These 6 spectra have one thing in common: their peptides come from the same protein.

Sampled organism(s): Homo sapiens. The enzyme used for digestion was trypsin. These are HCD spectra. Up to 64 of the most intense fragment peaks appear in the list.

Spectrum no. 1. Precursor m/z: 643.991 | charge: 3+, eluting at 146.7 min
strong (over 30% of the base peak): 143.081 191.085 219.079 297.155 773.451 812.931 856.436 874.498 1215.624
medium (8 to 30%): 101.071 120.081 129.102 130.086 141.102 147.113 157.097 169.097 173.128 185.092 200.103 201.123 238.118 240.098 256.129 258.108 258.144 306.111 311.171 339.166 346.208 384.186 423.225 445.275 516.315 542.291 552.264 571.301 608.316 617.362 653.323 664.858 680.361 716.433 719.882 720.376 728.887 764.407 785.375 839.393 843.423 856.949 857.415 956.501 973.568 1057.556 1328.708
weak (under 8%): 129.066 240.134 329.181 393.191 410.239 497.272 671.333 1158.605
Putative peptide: SMSPAQLGTTIYKEFEK
Certainty: 0.99
Ions assigned: imm Q = 101.071, imm F = 120.081, y1-H2O = 129.102, y1-NH3 = 130.086, internal PA-CO = 141.102, y1 = 147.113, internal SP-CO = 157.097, internal PA = 169.097, internal SP = 185.092, a2 = 191.085, internal AQ = 200.103, b2 = 219.079, internal SPA-H2O = 238.118, internal SPA = 256.129, y2-H2O = 258.144, internal PAQ = 297.155, b3 = 306.111, internal SPAQ = 384.186, internal PAQL = 410.239, y3 = 423.225, y14(3+) = 542.291, y4 = 552.264, y15(3+) = 571.301, y10(2+) = 608.316, y11(2+) = 664.858, y5 = 680.361, y12-H2O(2+) = 719.882, y12-NH3(2+) = 720.376, y12(2+) = 728.887, y13(2+) = 764.407, y14(2+) = 812.931, y6 = 843.423, y7 = 956.501, y8 = 1057.556, y9 = 1158.605, y10 = 1215.624, y11 = 1328.708

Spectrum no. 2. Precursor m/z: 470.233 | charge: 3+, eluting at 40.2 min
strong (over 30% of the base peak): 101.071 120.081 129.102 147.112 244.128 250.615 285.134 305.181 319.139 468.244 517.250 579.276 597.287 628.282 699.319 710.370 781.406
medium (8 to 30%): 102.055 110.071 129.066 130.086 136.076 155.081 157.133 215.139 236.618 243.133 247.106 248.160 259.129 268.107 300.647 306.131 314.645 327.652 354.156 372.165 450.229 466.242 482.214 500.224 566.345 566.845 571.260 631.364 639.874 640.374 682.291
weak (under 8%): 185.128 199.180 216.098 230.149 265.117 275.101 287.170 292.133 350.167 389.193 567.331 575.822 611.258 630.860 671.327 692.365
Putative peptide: FHSQQALEYGTK
Certainty: 0.99
Ions assigned: imm Q = 101.071, imm E = 102.055, imm H = 110.071, imm F = 120.081, y1-H2O = 129.102, y1-NH3 = 130.086, imm Y = 136.076, y1 = 147.112, internal AL-CO = 157.133, internal AL = 185.128, internal LE-CO = 215.139, internal SQ = 216.098, y2-H2O = 230.149, internal LE = 243.133, y2 = 248.160, b4(2+) = 250.615, b2 = 285.134, y3-H2O = 287.170, y3 = 305.181, b5-NH3(2+) = 306.131, b5(2+) = 314.645, b3-H2O = 354.156, b3 = 372.165, y4-H2O = 450.229, y4 = 468.244, b4-H2O = 482.214, b4 = 500.224, y5-H2O = 579.276, y5 = 597.287, b5-NH3 = 611.258, b5 = 628.282, a6 = 671.327, b6-NH3 = 682.291, y6-H2O = 692.365, b6 = 699.319, y6 = 710.370, y7 = 781.406

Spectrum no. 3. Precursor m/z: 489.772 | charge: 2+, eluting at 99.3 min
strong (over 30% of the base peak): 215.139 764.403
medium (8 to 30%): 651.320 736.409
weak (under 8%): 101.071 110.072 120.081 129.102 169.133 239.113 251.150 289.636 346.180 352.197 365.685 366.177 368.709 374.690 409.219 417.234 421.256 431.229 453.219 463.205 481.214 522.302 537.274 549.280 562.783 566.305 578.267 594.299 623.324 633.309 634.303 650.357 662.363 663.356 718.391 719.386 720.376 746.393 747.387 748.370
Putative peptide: GGQTHLGLPV
Certainty: 0.99
Ions assigned: imm Q = 101.071, imm H = 110.072, y2 = 215.139, internal TH = 239.113, internal HL = 251.150, internal THL = 352.197, internal THLG = 409.219, internal HLGL = 421.256, b9(2+) = 431.229, a5 = 453.219, b5-H2O = 463.205, b5 = 481.214, a6 = 566.305, b6 = 594.299, a7 = 623.324, b7-H2O = 633.309, b7 = 651.320, a8 = 736.409, b8-H2O = 746.393, b8 = 764.403

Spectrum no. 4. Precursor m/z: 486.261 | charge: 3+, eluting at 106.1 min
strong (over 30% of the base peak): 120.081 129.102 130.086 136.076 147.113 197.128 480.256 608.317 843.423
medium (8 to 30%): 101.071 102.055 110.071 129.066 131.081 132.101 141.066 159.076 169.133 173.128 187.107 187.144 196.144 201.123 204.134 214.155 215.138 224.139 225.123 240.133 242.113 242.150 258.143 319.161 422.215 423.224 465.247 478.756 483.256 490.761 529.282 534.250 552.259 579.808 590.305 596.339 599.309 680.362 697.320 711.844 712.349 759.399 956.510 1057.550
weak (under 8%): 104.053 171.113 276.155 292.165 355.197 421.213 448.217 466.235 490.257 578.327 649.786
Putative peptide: QLGTTIYKEFEK
Certainty: 0.99
Ions assigned: a1 = 101.071, imm E = 102.055, imm F = 120.081, y1-H2O = 129.102, y1-NH3 = 130.086, internal GT-CO = 131.081, imm Y = 136.076, internal GT-H2O = 141.066, y1 = 147.113, internal GT = 159.076, internal LG = 171.113, internal TI-CO = 187.144, internal TI-H2O = 197.128, a2 = 214.155, internal TI = 215.138, b2-H2O = 224.139, b2-NH3 = 225.123, b2 = 242.150, y2-H2O = 258.143, y2 = 276.155, internal YK = 292.165, y6(2+) = 422.215, y3 = 423.224, y7(2+) = 478.756, precursor-H2O(3+) = 480.256, b5-H2O = 483.256, y8(2+) = 529.282, y4-H2O = 534.250, y4 = 552.259, y9(2+) = 579.808, b6-H2O = 596.339, y10-H2O(2+) = 599.309, y10(2+) = 608.317, y5 = 680.362, b7-H2O = 759.399, y6 = 843.423, y7 = 956.510, y8 = 1057.550

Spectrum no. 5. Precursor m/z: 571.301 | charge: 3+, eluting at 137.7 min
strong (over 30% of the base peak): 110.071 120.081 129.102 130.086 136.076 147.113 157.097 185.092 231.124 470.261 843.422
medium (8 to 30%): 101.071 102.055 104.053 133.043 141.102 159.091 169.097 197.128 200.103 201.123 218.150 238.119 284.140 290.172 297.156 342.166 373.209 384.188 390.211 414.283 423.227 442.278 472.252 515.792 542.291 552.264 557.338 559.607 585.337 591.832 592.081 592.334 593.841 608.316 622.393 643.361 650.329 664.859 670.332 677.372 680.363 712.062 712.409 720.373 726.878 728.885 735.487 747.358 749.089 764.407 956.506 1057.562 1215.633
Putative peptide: SPAQLGTTIYKEFEK
Certainty: 0.99
Ions assigned: imm Q = 101.071, imm E = 102.055, imm F = 120.081, y1-H2O = 129.102, y1-NH3 = 130.086, imm Y = 136.076, y1 = 147.113, a2 = 157.097, b2 = 185.092, b3-H2O = 238.119, internal PAQ = 297.156, internal LGTT = 373.209, b4 = 384.188, y3 = 423.227, y14(3+) = 542.291, y4 = 552.264, y10(2+) = 608.316, y11(2+) = 664.859, y5 = 680.363, y12-NH3(2+) = 720.373, y12(2+) = 728.885, y13(2+) = 764.407, y6 = 843.422, y7 = 956.506, y8 = 1057.562, y10 = 1215.633

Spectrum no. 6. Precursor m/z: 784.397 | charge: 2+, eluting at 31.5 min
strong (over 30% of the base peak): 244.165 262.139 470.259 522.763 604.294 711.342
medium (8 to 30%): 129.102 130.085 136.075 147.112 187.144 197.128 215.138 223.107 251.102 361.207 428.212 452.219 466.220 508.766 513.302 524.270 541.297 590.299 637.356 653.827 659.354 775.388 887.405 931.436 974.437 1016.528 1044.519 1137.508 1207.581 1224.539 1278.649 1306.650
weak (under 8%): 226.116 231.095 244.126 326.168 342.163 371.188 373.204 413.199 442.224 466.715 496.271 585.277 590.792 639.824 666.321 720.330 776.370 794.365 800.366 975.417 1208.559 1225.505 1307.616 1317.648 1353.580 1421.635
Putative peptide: SYTASRQHLYVDK
Certainty: 0.98
Ions assigned: y1-H2O = 129.102, y1-NH3 = 130.085, imm Y = 136.075, y1 = 147.112, a2 = 223.107, y2-H2O = 244.126, b2 = 251.102, y2 = 262.139, y3 = 361.207, b8(2+) = 466.220, b9(2+) = 522.763, y4 = 524.270, b10(2+) = 604.294, y5 = 637.356, b11(2+) = 653.827, b6 = 666.321, b12(2+) = 711.342, precursor-H2O(2+) = 775.388, b7-H2O = 776.370, b8 = 931.436, a9 = 1016.528, b9 = 1044.519, b10 = 1207.581, a11 = 1278.649, b11 = 1306.650

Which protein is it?
Succinate--CoA ligase [ADP/GDP-forming] subunit alpha, mitochondrial (SUCLG1, P53597).

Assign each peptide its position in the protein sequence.
SYTASRQHLYVDK (42-54), FHSQQALEYGTK (70-81), GGQTHLGLPV (91-100), SMSPAQLGTTIYKEFEK (326-342), SPAQLGTTIYKEFEK (328-342), QLGTTIYKEFEK (331-342).

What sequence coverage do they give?
15% coverage, from 52 of 346 residues.